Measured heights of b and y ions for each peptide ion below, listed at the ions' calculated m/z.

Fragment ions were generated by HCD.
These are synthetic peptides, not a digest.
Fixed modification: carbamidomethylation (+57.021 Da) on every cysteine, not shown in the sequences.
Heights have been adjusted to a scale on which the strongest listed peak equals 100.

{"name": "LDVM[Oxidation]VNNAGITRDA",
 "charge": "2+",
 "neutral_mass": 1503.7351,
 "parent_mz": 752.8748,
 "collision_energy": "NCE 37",
 "mz": [229.118, 328.187, 361.183, 462.231, 475.222, 574.291, 575.315, 632.336, 703.373, 817.416, 931.459, 1030.528, 1177.563],
 "intensity": [44, 44, 11, 30, 27, 3, 9, 56, 37, 39, 100, 71, 8],
 "label": ["b2", "b3", "y3", "y4", "b4", "b5", "y5", "y6", "y7", "y8", "y9", "y10", "y11"]}

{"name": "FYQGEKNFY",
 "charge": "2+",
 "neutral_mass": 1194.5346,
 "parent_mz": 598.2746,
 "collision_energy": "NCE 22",
 "mz": [182.081, 311.139, 329.150, 434.203, 439.198, 443.209, 507.738, 524.740, 571.287, 625.262, 700.330, 753.357, 757.352, 867.400, 885.410, 1014.468, 1048.473],
 "intensity": [57, 65, 19, 24, 28, 40, 18, 19, 11, 10, 12, 7, 100, 56, 86, 71, 12],
 "label": ["y1", "b2", "y2", "b7++", "b3", "y7++", "b8++", "y8++", "y4", "b5", "y5", "b6", "y6", "b7", "y7", "b8", "y8"]}

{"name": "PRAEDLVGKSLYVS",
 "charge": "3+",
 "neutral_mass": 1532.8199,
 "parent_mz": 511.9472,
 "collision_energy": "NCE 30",
 "mz": [106.050, 205.118, 254.161, 285.138, 325.198, 341.680, 377.211, 391.214, 454.241, 483.772, 527.288, 569.268, 583.830, 665.362, 682.352, 696.393, 714.896, 753.414, 781.420, 838.442, 852.483, 966.537, 1053.569],
 "intensity": [87, 28, 7, 19, 5, 7, 4, 3, 9, 10, 21, 66, 57, 100, 86, 3, 17, 34, 71, 19, 4, 13, 2],
 "label": ["y1", "y2", "b2", "b5++", "b3", "b6++", "y7++", "b7++", "b4", "b9++", "b10++", "b5", "b11++", "b12++", "b6", "y6", "b13++", "y7", "b7", "b8", "y8", "b9", "b10"]}

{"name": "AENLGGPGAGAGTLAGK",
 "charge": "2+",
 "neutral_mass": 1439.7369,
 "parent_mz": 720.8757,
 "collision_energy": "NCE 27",
 "mz": [147.113, 201.087, 204.134, 275.171, 315.130, 388.255, 428.214, 450.251, 478.762, 485.235, 489.303, 507.272, 542.257, 546.325, 563.814, 617.362, 620.836, 674.383, 745.420, 767.368, 802.442, 824.390, 895.427, 899.495, 956.516, 1013.537, 1053.496, 1126.621, 1166.580, 1237.617, 1240.664],
 "intensity": [3, 14, 16, 15, 59, 6, 15, 6, 4, 7, 2, 3, 10, 10, 6, 5, 8, 34, 8, 6, 6, 1, 1, 63, 46, 100, 1, 12, 2, 3, 4],
 "label": ["y1", "b2", "y2", "y3", "b3", "y4", "b4", "y11++", "y12++", "b5", "y5", "y13++", "b6", "y6", "y14++", "y7", "y15++", "y8", "y9", "b9", "y10", "b10", "b11", "y11", "y12", "y13", "b13", "y14", "b14", "b15", "y15"]}

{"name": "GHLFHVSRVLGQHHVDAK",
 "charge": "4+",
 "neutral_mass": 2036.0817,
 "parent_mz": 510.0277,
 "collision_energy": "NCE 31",
 "mz": [147.113, 167.092, 195.088, 218.150, 308.172, 333.177, 432.245, 455.240, 467.754, 517.288, 528.290, 535.955, 569.304, 577.313, 592.299, 602.341, 607.320, 615.008, 630.999, 666.370, 673.868, 691.367, 723.402, 734.900, 791.932, 803.429, 934.501],
 "intensity": [38, 24, 100, 90, 41, 10, 13, 3, 14, 5, 38, 5, 19, 32, 11, 10, 68, 22, 5, 14, 10, 14, 19, 17, 14, 5, 14],
 "label": ["y1", "y3++", "b2", "y2", "b3", "y3", "y4", "b4", "b8++", "b9++", "y14+++", "b14+++", "y5", "y15+++", "b5", "b11++", "b16+++", "y16+++", "b17+++", "b12++", "y12++", "b6", "y13++", "b13++", "y14++", "b14++", "b8"]}

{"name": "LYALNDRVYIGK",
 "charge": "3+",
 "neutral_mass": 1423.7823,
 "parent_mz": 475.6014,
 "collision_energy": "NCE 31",
 "mz": [147.113, 204.134, 277.155, 317.218, 348.192, 480.282, 482.764, 539.306, 574.825, 575.319, 656.356, 735.451, 850.478, 945.515, 964.521, 1077.605, 1108.579, 1148.642],
 "intensity": [11, 33, 11, 10, 2, 3, 7, 21, 100, 58, 48, 3, 4, 16, 15, 6, 7, 2],
 "label": ["y1", "y2", "b2", "y3", "b3", "y4", "y8++", "y9++", "y10++", "b5", "y11++", "y6", "y7", "b8", "y8", "y9", "b9", "y10"]}

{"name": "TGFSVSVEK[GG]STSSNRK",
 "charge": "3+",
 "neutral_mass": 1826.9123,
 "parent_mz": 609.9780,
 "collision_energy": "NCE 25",
 "mz": [147.113, 159.076, 306.145, 390.204, 393.177, 492.245, 511.273, 575.794, 591.321, 625.328, 668.844, 692.369, 718.379, 761.895, 779.401, 835.429, 863.940, 1021.539, 1150.581],
 "intensity": [1, 11, 8, 1, 4, 2, 3, 6, 3, 9, 60, 2, 35, 100, 4, 41, 21, 1, 1],
 "label": ["y1", "b2", "b3", "y7++", "b4", "b5", "y8++", "y9++", "y5", "y10++", "y11++", "y6", "y12++", "y13++", "y7", "y14++", "y15++", "y8", "y9"]}

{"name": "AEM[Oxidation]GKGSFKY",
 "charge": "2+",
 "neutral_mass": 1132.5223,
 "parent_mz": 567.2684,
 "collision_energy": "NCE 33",
 "mz": [182.081, 201.087, 310.176, 348.122, 405.144, 457.245, 467.229, 476.731, 531.750, 544.277, 601.298, 677.292, 729.393, 786.414, 824.361, 933.450, 952.456],
 "intensity": [59, 100, 55, 26, 11, 11, 55, 17, 21, 10, 30, 18, 12, 70, 40, 43, 13],
 "label": ["y1", "b2", "y2", "b3", "b4", "y3", "y8++", "b9++", "y9++", "y4", "y5", "b7", "y6", "y7", "b8", "y8", "b9"]}

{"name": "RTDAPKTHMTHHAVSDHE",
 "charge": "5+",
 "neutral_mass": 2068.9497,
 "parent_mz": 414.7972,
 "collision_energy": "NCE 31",
 "mz": [148.060, 258.156, 285.119, 303.163, 373.183, 380.526, 385.711, 388.501, 397.675, 400.146, 426.212, 444.220, 454.241, 466.204, 471.898, 487.178, 495.577, 510.569, 516.728, 519.761, 541.273, 542.920, 566.599, 570.285, 582.249, 586.247, 595.953, 638.814, 650.778, 657.284, 669.368, 701.302, 794.343],
 "intensity": [16, 5, 26, 2, 100, 2, 3, 3, 19, 6, 13, 21, 27, 9, 10, 34, 8, 3, 8, 4, 2, 11, 2, 9, 4, 26, 5, 32, 4, 19, 6, 10, 9],
 "label": ["y1", "b2", "y2", "b8+++", "b3", "b10+++", "b7++", "y10+++", "y7++", "y3", "b11+++", "b4", "b8++", "y8++", "b12+++", "y4", "b13+++", "y13+++", "y9++", "b9++", "b5", "y14+++", "y15+++", "b10++", "y10++", "y5", "b16+++", "b11++", "y11++", "y6", "b6", "y12++", "y7"]}

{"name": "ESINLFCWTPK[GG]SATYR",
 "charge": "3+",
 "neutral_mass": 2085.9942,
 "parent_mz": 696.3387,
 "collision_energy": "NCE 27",
 "mz": [175.119, 217.082, 420.222, 439.230, 444.209, 468.749, 510.267, 519.272, 557.293, 597.299, 612.312, 692.327, 765.862, 822.404, 839.437, 879.425, 935.967, 936.490, 979.483, 1037.537, 1223.617, 1530.716],
 "intensity": [4, 6, 3, 4, 4, 100, 8, 20, 3, 17, 4, 19, 32, 11, 4, 20, 6, 57, 2, 16, 10, 2],
 "label": ["y1", "b2", "y6++", "y3", "b4", "y7++", "y4", "y8++", "b5", "y5", "y9++", "y10++", "y11++", "y12++", "y6", "y13++", "y14++", "y7", "y15++", "y8", "y9", "y11"]}

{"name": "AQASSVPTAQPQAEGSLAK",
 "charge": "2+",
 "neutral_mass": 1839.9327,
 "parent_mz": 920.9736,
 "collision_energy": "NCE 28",
 "mz": [147.113, 200.103, 271.140, 358.172, 445.204, 475.287, 544.273, 604.330, 649.341, 675.367, 698.875, 900.479, 1028.537, 1099.574, 1200.622, 1297.675, 1396.743, 1483.775, 1570.807],
 "intensity": [1, 19, 9, 6, 2, 2, 9, 2, 11, 2, 2, 31, 5, 4, 2, 100, 5, 4, 2],
 "label": ["y1", "b2", "b3", "b4", "b5", "y5", "b6", "y6", "y13++", "y7", "y14++", "y9", "y10", "y11", "y12", "y13", "y14", "y15", "y16"]}

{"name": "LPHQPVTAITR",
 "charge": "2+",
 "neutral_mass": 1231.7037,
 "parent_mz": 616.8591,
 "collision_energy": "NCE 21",
 "mz": [348.203, 476.262, 511.791, 560.317, 757.457, 885.515, 1022.574],
 "intensity": [2, 6, 100, 7, 15, 3, 2],
 "label": ["b3", "b4", "y9++", "y10++", "y7", "y8", "y9"]}

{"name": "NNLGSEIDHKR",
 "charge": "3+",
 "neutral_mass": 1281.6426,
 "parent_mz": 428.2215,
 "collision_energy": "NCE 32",
 "mz": [175.119, 220.640, 229.093, 278.154, 303.214, 334.696, 342.177, 399.217, 440.273, 442.733, 471.244, 527.786, 555.300, 668.384, 797.426, 884.458, 941.480],
 "intensity": [52, 39, 39, 4, 18, 18, 8, 16, 55, 35, 100, 24, 59, 34, 14, 9, 18],
 "label": ["y1", "y3++", "b2", "y4++", "y2", "y5++", "b3", "y6++", "y3", "y7++", "y8++", "y9++", "y4", "y5", "y6", "y7", "y8"]}

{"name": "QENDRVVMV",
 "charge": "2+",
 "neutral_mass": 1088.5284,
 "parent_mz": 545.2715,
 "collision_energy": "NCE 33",
 "mz": [118.086, 249.127, 258.108, 322.143, 371.678, 421.212, 486.732, 603.365, 643.279, 718.392, 742.348, 832.435, 841.416, 961.477, 972.457],
 "intensity": [57, 84, 14, 10, 24, 14, 47, 26, 21, 14, 43, 100, 79, 36, 27],
 "label": ["y1", "y2", "b2", "b5++", "b6++", "b7++", "b8++", "y5", "b5", "y6", "b6", "y7", "b7", "y8", "b8"]}